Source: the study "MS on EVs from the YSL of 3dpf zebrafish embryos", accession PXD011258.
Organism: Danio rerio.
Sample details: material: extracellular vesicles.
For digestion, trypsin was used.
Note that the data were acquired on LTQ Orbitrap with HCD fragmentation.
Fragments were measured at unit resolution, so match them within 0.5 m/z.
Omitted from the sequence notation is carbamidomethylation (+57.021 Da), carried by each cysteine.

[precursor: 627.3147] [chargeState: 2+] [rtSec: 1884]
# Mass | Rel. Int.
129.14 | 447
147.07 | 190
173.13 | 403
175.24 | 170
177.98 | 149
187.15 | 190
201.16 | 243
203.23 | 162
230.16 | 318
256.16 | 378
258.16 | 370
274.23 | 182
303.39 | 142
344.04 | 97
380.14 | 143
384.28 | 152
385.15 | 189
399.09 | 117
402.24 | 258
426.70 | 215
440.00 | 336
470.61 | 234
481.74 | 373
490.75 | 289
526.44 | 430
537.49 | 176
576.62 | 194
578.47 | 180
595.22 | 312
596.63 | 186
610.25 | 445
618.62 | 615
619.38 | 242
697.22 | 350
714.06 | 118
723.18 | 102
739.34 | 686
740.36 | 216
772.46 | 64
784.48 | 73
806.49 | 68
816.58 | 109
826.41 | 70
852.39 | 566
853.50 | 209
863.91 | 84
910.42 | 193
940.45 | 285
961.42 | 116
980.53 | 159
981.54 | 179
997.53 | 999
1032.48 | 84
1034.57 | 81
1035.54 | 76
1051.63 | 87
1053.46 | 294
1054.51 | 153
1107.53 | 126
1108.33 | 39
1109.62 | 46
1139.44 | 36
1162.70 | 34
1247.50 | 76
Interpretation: DSAQIEGLHAGR, probability 0.99
Mods: none
Calculated mass: 1252.6160 Da
Intensity explained: 33%
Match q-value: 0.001
Organism: Danio rerio
Precursor neutral mass: 1252.615 Da
Interpreted peaks: 739.34: y(7), 618.62: p-H2O++, 852.39: y(8), 610.25: y(6), 526.44: y(10)++, 440.00: y(4), 490.75: y(9)++, 402.24: b(4), 740.36: y(7) M+1, 426.70: y(8)++, 853.50: y(8) M+1, 385.15: b(4)-NH3, 980.53: y(9), 1051.63: y(10), 1034.57: y(10)-NH3